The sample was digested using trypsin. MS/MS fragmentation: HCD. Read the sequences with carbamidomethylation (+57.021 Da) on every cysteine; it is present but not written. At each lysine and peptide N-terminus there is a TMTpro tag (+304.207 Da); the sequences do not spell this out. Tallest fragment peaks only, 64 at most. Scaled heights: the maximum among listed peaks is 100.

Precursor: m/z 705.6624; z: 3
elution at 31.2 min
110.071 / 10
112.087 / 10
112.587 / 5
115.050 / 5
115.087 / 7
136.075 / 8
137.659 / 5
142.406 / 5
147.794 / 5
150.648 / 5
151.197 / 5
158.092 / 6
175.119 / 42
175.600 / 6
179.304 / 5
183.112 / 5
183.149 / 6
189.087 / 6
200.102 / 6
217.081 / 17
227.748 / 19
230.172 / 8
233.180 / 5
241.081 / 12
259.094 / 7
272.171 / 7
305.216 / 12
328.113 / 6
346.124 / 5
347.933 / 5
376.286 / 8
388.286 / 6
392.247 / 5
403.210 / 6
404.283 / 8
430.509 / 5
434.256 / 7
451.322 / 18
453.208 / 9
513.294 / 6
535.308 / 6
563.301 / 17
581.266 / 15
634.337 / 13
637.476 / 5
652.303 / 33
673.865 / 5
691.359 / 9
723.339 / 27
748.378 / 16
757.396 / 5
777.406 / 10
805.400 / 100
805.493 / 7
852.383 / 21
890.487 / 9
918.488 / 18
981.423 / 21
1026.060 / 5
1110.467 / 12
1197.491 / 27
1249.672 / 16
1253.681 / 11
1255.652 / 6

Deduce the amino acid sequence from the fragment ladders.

A precursor at m/z 705.6624 with charge 3+ means a neutral mass of 2113.965 Da.

y series, read from the C-terminus, beginning at water plus a proton (19.018):
y1 175.119: +156.101 = R
y3 453.208: +278.089 = a mass that would fit D + Y, or F + M, or M + M(+15.99)
y4 581.266: +128.058 = Q
y5 652.303: +71.037 = A
y6 723.339: +71.036 = A
y7 852.383: +129.044 = E
y8 981.423: +129.040 = E
y9 1110.467: +129.044 = E
y10 1197.491: +87.024 = S
Remainder from the last y ion to MH+: 917.48 = a gap, left open

With a proton (1.007) as the starting point, the b ladder from the N-terminus reads:
b1 434.256: +433.249 = E with the terminal +304.21
b2 563.301: +129.045 = E
b3 634.337: +71.036 = A
b4 691.359: +57.022 = G
b5 748.378: +57.019 = G
b6 805.400: +57.022 = G
b7 918.488: +113.088 = L/I

From these steps alone: EEAGGGLSEEEAAQ{278.089}R. I and L are not distinguished.

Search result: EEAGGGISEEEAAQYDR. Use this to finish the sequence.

Gap 278.089 -> YD (278.090)
The whole peptide comes to 2113.972 Da, against 2113.965 measured.

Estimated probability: 0.99
Assigned peaks:
112.087  immonium R-NH3
115.050  int(GG)
136.075  immonium Y
158.092  y1-NH3
175.119  y1
189.087  int(SE-CO)
200.102  int(AQ)
217.081  int(SE)
241.081  int(EE-H2O)
259.094  int(EE)
305.216  whole tag
328.113  int(SEE-H2O)
346.124  int(SEE)
434.256  b1
453.208  y3
535.308  a2
563.301  b2
581.266  y4
634.337  b3
652.303  y5
691.359  b4
723.339  y6
748.378  b5
777.406  a6
805.400  b6
852.383  y7
890.487  a7
918.488  b7
981.423  y8
1110.467  y9
1197.491  y10